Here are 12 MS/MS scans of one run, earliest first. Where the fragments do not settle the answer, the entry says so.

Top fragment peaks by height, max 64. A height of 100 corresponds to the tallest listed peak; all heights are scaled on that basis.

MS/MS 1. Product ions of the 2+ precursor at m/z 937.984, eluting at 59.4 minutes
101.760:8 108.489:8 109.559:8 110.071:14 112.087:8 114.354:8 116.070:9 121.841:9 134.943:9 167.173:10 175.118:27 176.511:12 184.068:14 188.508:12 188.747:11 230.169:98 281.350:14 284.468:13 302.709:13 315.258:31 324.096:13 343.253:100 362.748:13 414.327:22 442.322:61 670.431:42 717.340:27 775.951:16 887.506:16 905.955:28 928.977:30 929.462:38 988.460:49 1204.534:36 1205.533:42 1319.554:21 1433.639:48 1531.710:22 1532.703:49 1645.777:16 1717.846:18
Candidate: [TMT6plex]-IVLDTDAAEYGGHQR with an M+1 precursor
Match probability: 99%
Matched peaks:
101.760 8 ?
108.489 8 ?
109.559 8 ?
110.071 14 H immonium
112.087 8 R-NH3 immonium
114.354 8 ?
116.070 9 ?
121.841 9 ?
134.943 9 ?
167.173 10 ?
175.118 27 y1
176.511 12 ?
184.068 14 ?
188.508 12 ?
188.747 11 ?
230.169 98 cleaved tag
281.350 14 ?
284.468 13 ?
302.709 13 ?
315.258 31 a1
324.096 13 ?
343.253 100 b1
362.748 13 ?
414.327 22 a2
442.322 61 b2
670.431 42 b4
717.340 27 y6
775.951 16 ?
887.506 16 ?
905.955 28 ?
928.977 30 ?
929.462 38 ?
988.460 49 y9
1204.534 36 y11
1205.533 42 y11 13C
1319.554 21 y12
1433.639 48 ?
1531.710 22 y14
1532.703 49 y14 13C
1645.777 16 ?
1717.846 18 ?

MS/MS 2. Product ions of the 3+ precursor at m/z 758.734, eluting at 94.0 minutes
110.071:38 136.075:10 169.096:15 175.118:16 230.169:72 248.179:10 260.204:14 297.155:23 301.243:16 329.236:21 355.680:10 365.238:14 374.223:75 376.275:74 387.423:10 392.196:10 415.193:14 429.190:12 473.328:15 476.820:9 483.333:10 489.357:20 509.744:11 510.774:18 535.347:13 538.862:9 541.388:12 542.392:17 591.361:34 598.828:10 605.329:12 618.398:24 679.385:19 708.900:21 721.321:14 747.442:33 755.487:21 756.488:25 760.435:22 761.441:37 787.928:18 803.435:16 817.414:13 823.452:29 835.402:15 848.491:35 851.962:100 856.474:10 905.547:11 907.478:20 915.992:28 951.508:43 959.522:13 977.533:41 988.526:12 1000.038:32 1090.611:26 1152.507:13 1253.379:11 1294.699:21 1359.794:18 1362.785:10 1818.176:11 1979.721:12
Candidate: no peptide assigned

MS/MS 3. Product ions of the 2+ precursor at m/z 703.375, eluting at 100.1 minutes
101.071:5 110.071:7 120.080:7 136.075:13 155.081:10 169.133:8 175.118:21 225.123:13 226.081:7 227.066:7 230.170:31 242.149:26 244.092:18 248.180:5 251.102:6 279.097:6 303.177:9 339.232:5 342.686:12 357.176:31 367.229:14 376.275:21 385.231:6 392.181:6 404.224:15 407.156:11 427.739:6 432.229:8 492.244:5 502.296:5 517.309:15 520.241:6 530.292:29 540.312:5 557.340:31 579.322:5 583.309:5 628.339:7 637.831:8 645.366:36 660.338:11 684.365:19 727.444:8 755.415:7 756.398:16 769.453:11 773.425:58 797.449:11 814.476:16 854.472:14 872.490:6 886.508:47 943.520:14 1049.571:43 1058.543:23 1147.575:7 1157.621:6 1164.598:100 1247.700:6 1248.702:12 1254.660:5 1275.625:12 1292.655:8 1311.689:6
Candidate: IQDYLQQLTGAR
Match probability: 99%
Matched peaks:
101.071 5 Q immonium
110.071 7 ?
120.080 7 ?
136.075 13 Y immonium
155.081 10 ?
169.133 8 ?
175.118 21 y1
225.123 13 b2-NH3
226.081 7 ?
227.066 7 ?
230.170 31 ?
242.149 26 b2
244.092 18 internal-QD
248.180 5 ?
251.102 6 internal-DY-CO
279.097 6 internal-DY
303.177 9 y3
339.232 5 ?
342.686 12 ?
357.176 31 b3
367.229 14 ?
376.275 21 ?
385.231 6 ?
392.181 6 internal-DYL
404.224 15 y4
407.156 11 internal-QDY
427.739 6 ?
432.229 8 ?
492.244 5 a4
502.296 5 ?
517.309 15 y5
520.241 6 b4
530.292 29 ?
540.312 5 ?
557.340 31 ?
579.322 5 ?
583.309 5 ?
628.339 7 y6-NH3
637.831 8 y11-H2O 2+
645.366 36 y6
660.338 11 ?
684.365 19 ?
727.444 8 ?
755.415 7 y7-H2O
756.398 16 y7-NH3
769.453 11 ?
773.425 58 y7
797.449 11 ?
814.476 16 ?
854.472 14 ?
872.490 6 ?
886.508 47 y8
943.520 14 ?
1049.571 43 y9
1058.543 23 ?
1147.575 7 y10-NH3
1157.621 6 ?
1164.598 100 y10
1247.700 6 ?
1248.702 12 ?
1254.660 5 ?
1275.625 12 y11-NH3
1292.655 8 y11
1311.689 6 ?

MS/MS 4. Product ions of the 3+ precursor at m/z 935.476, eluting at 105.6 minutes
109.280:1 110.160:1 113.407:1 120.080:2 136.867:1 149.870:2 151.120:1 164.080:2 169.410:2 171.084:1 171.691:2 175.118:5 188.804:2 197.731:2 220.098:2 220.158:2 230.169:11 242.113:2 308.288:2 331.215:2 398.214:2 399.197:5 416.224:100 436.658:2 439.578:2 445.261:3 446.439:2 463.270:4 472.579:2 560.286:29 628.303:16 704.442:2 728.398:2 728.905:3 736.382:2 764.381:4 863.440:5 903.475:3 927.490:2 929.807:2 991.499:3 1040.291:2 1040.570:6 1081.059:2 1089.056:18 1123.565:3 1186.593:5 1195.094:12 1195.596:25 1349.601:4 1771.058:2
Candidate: [TMT6plex]-TNN[Deamidated]GFVQNEDILEK[TMT6plex]DPDPGSR
Match probability: 98%
Matched peaks:
109.280 1 ?
110.160 1 ?
113.407 1 ?
120.080 2 F immonium
136.867 1 ?
149.870 2 ?
151.120 1 ?
164.080 2 ?
169.410 2 ?
171.084 1 ?
171.691 2 ?
175.118 5 y1
188.804 2 ?
197.731 2 ?
220.098 2 ?
220.158 2 ?
230.169 11 cleaved tag
242.113 2 internal-PGS
308.288 2 ?
331.215 2 b1
398.214 2 y4-H2O
399.197 5 y4-NH3
416.224 100 y4
436.658 2 ?
439.578 2 ?
445.261 3 b2
446.439 2 ?
463.270 4 ?
472.579 2 ?
560.286 29 b3
628.303 16 y6
704.442 2 ?
728.398 2 y11 2+
728.905 3 y11 2+ 13C
736.382 2 a5
764.381 4 b5
863.440 5 b6
903.475 3 ?
927.490 2 ?
929.807 2 precursor-NH3 3+
991.499 3 b7
1040.291 2 ?
1040.570 6 ?
1081.059 2 ?
1089.056 18 b15 2+
1123.565 3 ?
1186.593 5 b17-NH3 2+
1195.094 12 b17 2+
1195.596 25 b17 2+ 13C
1349.601 4 b10
1771.058 2 ?

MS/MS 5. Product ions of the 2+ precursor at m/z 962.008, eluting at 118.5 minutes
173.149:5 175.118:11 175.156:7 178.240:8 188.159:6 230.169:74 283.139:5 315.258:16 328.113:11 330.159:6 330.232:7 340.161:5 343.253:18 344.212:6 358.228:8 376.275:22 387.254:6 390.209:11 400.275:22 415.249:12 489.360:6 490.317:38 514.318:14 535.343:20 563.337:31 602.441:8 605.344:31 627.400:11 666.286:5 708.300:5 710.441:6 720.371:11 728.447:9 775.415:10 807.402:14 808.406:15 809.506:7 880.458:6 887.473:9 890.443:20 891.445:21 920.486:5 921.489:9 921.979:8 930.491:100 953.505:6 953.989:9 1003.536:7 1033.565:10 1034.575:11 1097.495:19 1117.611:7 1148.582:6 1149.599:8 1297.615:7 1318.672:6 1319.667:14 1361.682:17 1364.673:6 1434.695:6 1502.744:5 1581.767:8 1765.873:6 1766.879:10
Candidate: [TMT6plex]-IGYPDDIISN[Deamidated]DNK[TMT6plex]
Match probability: 99%
Matched peaks:
173.149 5 ?
175.118 11 ?
175.156 7 ?
178.240 8 ?
188.159 6 ?
230.169 74 cleaved tag
283.139 5 ?
315.258 16 a1
328.113 11 internal-PDD
330.159 6 ?
330.232 7 ?
340.161 5 ?
343.253 18 b1
344.212 6 ?
358.228 8 ?
376.275 22 y1
387.254 6 ?
390.209 11 ?
400.275 22 b2
415.249 12 ?
489.360 6 ?
490.317 38 y2
514.318 14 ?
535.343 20 a3
563.337 31 b3
602.441 8 ?
605.344 31 y3
627.400 11 ?
666.286 5 ?
708.300 5 ?
710.441 6 ?
720.371 11 y4
728.447 9 ?
775.415 10 b5
807.402 14 y5
808.406 15 ?
809.506 7 ?
880.458 6 ?
887.473 9 ?
890.443 20 b6
891.445 21 b6 13C
920.486 5 y6
921.489 9 ?
921.979 8 ?
930.491 100 ?
953.505 6 ?
953.989 9 ?
1003.536 7 ?
1033.565 10 y7
1034.575 11 y7 13C
1097.495 19 ?
1117.611 7 ?
1148.582 6 ?
1149.599 8 ?
1297.615 7 ?
1318.672 6 b10
1319.667 14 ?
1361.682 17 ?
1364.673 6 ?
1434.695 6 ?
1502.744 5 ?
1581.767 8 ?
1765.873 6 ?
1766.879 10 ?

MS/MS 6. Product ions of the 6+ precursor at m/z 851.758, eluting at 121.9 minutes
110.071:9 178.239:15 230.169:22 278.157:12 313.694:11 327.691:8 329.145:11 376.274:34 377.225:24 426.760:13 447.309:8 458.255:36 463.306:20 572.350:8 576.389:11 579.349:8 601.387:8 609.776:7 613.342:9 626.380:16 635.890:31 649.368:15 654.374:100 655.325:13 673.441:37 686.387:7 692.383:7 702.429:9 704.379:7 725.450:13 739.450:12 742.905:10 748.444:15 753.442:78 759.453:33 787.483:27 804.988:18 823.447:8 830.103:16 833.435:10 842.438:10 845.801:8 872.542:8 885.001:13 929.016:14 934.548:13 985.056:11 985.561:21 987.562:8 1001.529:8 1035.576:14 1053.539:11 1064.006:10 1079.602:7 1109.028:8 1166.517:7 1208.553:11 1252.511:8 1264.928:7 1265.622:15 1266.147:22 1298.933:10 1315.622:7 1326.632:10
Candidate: [TMT6plex]-N[Deamidated]GQWISDTLPTAEEGIQEQEEGK[TMT6plex]NHM[Oxidation]YLFEGK[TMT6plex]DYSK[TMT6plex]
Match probability: 35%
Matched peaks:
110.071 9 H immonium
178.239 15 ?
230.169 22 cleaved tag
278.157 12 ?
313.694 11 y3 2+
327.691 8 ?
329.145 11 ?
376.274 34 y1
377.225 24 ?
426.760 13 ?
447.309 8 ?
458.255 36 ?
463.306 20 y2
572.350 8 ?
576.389 11 ?
579.349 8 ?
601.387 8 ?
609.776 7 ?
613.342 9 ?
626.380 16 y3
635.890 31 ?
649.368 15 ?
654.374 100 ?
655.325 13 ?
673.441 37 ?
686.387 7 ?
692.383 7 ?
702.429 9 ?
704.379 7 ?
725.450 13 ?
739.450 12 ?
742.905 10 ?
748.444 15 ?
753.442 78 ?
759.453 33 ?
787.483 27 ?
804.988 18 ?
823.447 8 ?
830.103 16 ?
833.435 10 ?
842.438 10 ?
845.801 8 ?
872.542 8 ?
885.001 13 ?
929.016 14 ?
934.548 13 ?
985.056 11 ?
985.561 21 ?
987.562 8 ?
1001.529 8 ?
1035.576 14 ?
1053.539 11 y13 2+
1064.006 10 ?
1079.602 7 ?
1109.028 8 ?
1166.517 7 ?
1208.553 11 ?
1252.511 8 ?
1264.928 7 ?
1265.622 15 ?
1266.147 22 ?
1298.933 10 ?
1315.622 7 ?
1326.632 10 ?

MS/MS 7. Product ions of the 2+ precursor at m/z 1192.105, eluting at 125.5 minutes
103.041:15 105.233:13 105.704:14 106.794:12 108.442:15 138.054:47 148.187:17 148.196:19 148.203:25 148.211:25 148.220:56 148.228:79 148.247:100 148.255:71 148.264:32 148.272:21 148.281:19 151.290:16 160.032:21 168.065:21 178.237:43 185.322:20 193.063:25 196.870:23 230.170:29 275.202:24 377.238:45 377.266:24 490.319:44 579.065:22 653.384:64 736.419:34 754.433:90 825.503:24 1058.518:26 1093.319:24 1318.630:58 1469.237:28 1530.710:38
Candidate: [TMT6plex]-FLYTVPN[Deamidated]GNNPTGNSLTTSR
Match probability: 75%
Matched peaks:
103.041 15 ?
105.233 13 ?
105.704 14 ?
106.794 12 ?
108.442 15 ?
138.054 47 ?
148.187 17 ?
148.196 19 ?
148.203 25 ?
148.211 25 ?
148.220 56 ?
148.228 79 ?
148.247 100 ?
148.255 71 ?
148.264 32 ?
148.272 21 ?
148.281 19 ?
151.290 16 ?
160.032 21 ?
168.065 21 ?
178.237 43 ?
185.322 20 ?
193.063 25 ?
196.870 23 ?
230.170 29 cleaved tag
275.202 24 ?
377.238 45 b1
377.266 24 ?
490.319 44 b2
579.065 22 ?
653.384 64 b3
736.419 34 b4-H2O
754.433 90 b4
825.503 24 ?
1058.518 26 ?
1093.319 24 ?
1318.630 58 y13
1469.237 28 ?
1530.710 38 y15

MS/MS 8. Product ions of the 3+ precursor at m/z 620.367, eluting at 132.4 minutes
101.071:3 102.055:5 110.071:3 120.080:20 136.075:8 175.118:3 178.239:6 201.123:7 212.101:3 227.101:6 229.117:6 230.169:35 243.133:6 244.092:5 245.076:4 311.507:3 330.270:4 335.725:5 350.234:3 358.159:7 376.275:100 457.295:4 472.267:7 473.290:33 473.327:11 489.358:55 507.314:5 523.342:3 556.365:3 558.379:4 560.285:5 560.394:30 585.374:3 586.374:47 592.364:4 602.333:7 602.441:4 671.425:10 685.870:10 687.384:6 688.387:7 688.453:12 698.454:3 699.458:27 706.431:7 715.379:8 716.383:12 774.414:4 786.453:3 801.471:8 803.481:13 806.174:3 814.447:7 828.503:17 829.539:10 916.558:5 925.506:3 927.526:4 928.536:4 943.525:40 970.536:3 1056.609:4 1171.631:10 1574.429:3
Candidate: K[TMT6plex]DILEDLDQALK[TMT6plex]
Match probability: 85%
Alternatives: [TMT6plex]-KDILEDLDQALK[TMT6plex] (10%)
Matched peaks (first sequence):
101.071 3 Q immonium
102.055 5 E immonium
110.071 3 ?
120.080 20 ?
136.075 8 ?
175.118 3 ?
178.239 6 ?
201.123 7 internal-DI-CO
212.101 3 ?
227.101 6 ?
229.117 6 internal-DI
230.169 35 cleaved tag
243.133 6 internal-LE
244.092 5 internal-DQ
245.076 4 internal-ED
311.507 3 ?
330.270 4 a1
335.725 5 ?
350.234 3 b4 2+
358.159 7 internal-LED
376.275 100 y1
457.295 4 ?
472.267 7 b6 2+
473.290 33 b2
473.327 11 ?
489.358 55 y2
507.314 5 ?
523.342 3 ?
556.365 3 ?
558.379 4 a3
560.285 5 ?
560.394 30 y3
585.374 3 ?
586.374 47 b3
592.364 4 ?
602.333 7 ?
602.441 4 ?
671.425 10 y4-NH3
685.870 10 b10 2+
687.384 6 ?
688.387 7 ?
688.453 12 y4
698.454 3 ?
699.458 27 b4
706.431 7 ?
715.379 8 ?
716.383 12 ?
774.414 4 ?
786.453 3 y5-NH3
801.471 8 ?
803.481 13 y5
806.174 3 ?
814.447 7 ?
828.503 17 b5
829.539 10 ?
916.558 5 y6
925.506 3 ?
927.526 4 ?
928.536 4 ?
943.525 40 b6
970.536 3 ?
1056.609 4 b7
1171.631 10 b8
1574.429 3 ?

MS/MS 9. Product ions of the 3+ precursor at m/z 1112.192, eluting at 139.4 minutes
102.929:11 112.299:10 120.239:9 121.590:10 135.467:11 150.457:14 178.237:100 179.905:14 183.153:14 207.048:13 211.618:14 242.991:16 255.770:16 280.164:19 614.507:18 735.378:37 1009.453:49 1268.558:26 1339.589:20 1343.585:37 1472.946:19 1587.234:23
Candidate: [TMT6plex]-QFANSC[Carbamidomethyl]YQDPVTLQLAC[Carbamidomethyl]VC[Carbamidomethyl]NPGYVGSR with an M+1 precursor
Match probability: 60%
Matched peaks:
102.929 11 ?
112.299 10 ?
120.239 9 ?
121.590 10 ?
135.467 11 ?
150.457 14 ?
178.237 100 ?
179.905 14 ?
183.153 14 ?
207.048 13 ?
211.618 14 ?
242.991 16 ?
255.770 16 ?
280.164 19 ?
614.507 18 ?
735.378 37 y7
1009.453 49 y9
1268.558 26 y11
1339.589 20 y12
1343.585 37 b9
1472.946 19 ?
1587.234 23 ?

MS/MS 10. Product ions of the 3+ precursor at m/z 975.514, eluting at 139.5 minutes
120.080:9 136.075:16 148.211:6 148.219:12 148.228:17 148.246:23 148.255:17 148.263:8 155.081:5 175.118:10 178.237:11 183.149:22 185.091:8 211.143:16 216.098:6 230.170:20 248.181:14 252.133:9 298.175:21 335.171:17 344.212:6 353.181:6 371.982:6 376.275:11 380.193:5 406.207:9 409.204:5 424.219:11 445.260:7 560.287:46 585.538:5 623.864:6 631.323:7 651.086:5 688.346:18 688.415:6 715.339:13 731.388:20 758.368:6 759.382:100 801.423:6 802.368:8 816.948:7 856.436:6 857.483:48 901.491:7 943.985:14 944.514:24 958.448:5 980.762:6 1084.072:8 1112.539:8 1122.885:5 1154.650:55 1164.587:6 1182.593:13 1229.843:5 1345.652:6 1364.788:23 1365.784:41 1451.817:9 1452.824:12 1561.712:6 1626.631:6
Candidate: [TMT6plex]-NTN[Deamidated]AGAPPGTAYQSPLPLSPGSLSAVAR
Match probability: 98%
Matched peaks:
120.080 9 ?
136.075 16 Y immonium
148.211 6 ?
148.219 12 ?
148.228 17 ?
148.246 23 ?
148.255 17 ?
148.263 8 ?
155.081 5 internal-PG
175.118 10 y1
178.237 11 ?
183.149 22 internal-PL-CO
185.091 8 internal-SP
211.143 16 internal-PL
216.098 6 internal-QS
230.170 20 cleaved tag
248.181 14 ?
252.133 9 internal-PPG
298.175 21 internal-SPL
335.171 17 ?
344.212 6 b1
353.181 6 internal-PPGT
371.982 6 ?
376.275 11 ?
380.193 5 ?
406.207 9 ?
409.204 5 ?
424.219 11 internal-PPGTA
445.260 7 b2
560.287 46 b3
585.538 5 ?
623.864 6 ?
631.323 7 b4
651.086 5 ?
688.346 18 b5
688.415 6 ?
715.339 13 ?
731.388 20 a6
758.368 6 ?
759.382 100 b6
801.423 6 ?
802.368 8 ?
816.948 7 ?
856.436 6 b7
857.483 48 y9
901.491 7 ?
943.985 14 ?
944.514 24 y10
958.448 5 ?
980.762 6 ?
1084.072 8 ?
1112.539 8 ?
1122.885 5 ?
1154.650 55 y12
1164.587 6 b11-H2O
1182.593 13 b11
1229.843 5 ?
1345.652 6 b12
1364.788 23 y14
1365.784 41 ?
1451.817 9 y15
1452.824 12 y15 13C
1561.712 6 ?
1626.631 6 ?

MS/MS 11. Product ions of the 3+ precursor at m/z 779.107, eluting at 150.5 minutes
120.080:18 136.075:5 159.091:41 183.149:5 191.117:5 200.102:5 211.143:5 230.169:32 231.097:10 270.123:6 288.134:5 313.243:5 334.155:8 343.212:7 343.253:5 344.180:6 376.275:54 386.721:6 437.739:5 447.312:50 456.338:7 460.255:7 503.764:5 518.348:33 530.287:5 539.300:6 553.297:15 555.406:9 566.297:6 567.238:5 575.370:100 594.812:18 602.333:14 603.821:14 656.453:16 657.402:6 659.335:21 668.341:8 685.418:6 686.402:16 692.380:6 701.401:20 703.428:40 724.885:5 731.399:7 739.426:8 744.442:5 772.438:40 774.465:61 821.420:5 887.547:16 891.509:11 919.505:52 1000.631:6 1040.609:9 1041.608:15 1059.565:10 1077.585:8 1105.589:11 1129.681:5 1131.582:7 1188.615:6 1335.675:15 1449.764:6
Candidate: DK[TMT6plex]EVAFWTELLAQGAAK[TMT6plex]
Match probability: 98%
Matched peaks:
120.080 18 F immonium
136.075 5 ?
159.091 41 W immonium
183.149 5 ?
191.117 5 ?
200.102 5 internal-AQ
211.143 5 ?
230.169 32 cleaved tag
231.097 10 internal-TE
270.123 6 internal-WT-H2O
288.134 5 internal-WT
313.243 5 ?
334.155 8 internal-FW
343.212 7 ?
343.253 5 ?
344.180 6 internal-TEL
376.275 54 y1
386.721 6 b5 2+
437.739 5 ?
447.312 50 y2
456.338 7 ?
460.255 7 b6 2+
503.764 5 ?
518.348 33 y3
530.287 5 ?
539.300 6 ?
553.297 15 b7 2+
555.406 9 ?
566.297 6 ?
567.238 5 ?
575.370 100 y4
594.812 18 b8-H2O 2+
602.333 14 b3
603.821 14 b8 2+
656.453 16 ?
657.402 6 ?
659.335 21 b9-H2O 2+
668.341 8 b9 2+
685.418 6 ?
686.402 16 y5-NH3
692.380 6 ?
701.401 20 b4
703.428 40 y5
724.885 5 b10 2+
731.399 7 ?
739.426 8 ?
744.442 5 a5
772.438 40 b5
774.465 61 y6
821.420 5 ?
887.547 16 y7
891.509 11 a6
919.505 52 b6
1000.631 6 y8
1040.609 9 ?
1041.608 15 ?
1059.565 10 ?
1077.585 8 a7
1105.589 11 b7
1129.681 5 y9
1131.582 7 ?
1188.615 6 b8-H2O
1335.675 15 b9
1449.764 6 ?

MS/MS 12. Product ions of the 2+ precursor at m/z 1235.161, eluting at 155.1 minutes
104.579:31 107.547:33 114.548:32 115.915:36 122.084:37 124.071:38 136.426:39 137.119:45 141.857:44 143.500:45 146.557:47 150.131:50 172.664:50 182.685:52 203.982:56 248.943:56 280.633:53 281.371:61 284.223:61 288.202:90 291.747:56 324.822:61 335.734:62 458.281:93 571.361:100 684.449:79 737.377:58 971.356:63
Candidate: [TMT6plex]-DLLLPDM[Oxidation]LLAPSTPDEVDLR with an M+1 precursor
Match probability: 60%
Matched peaks:
104.579 31 ?
107.547 33 ?
114.548 32 ?
115.915 36 ?
122.084 37 ?
124.071 38 ?
136.426 39 ?
137.119 45 ?
141.857 44 ?
143.500 45 ?
146.557 47 ?
150.131 50 ?
172.664 50 ?
182.685 52 ?
203.982 56 ?
248.943 56 ?
280.633 53 ?
281.371 61 ?
284.223 61 ?
288.202 90 y2
291.747 56 ?
324.822 61 ?
335.734 62 ?
458.281 93 b2
571.361 100 b3
684.449 79 b4
737.377 58 ?
971.356 63 ?

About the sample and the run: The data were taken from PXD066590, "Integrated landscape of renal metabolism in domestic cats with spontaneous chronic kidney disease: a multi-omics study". Biological source: Felis catus. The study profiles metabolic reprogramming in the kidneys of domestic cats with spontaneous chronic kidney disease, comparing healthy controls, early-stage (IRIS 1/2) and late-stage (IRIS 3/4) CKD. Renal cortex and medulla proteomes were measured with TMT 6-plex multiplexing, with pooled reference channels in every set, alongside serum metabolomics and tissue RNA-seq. Proteins were cut into peptides with trypsin. The mass spectrometer used for acquisition was Orbitrap Fusion Lumos.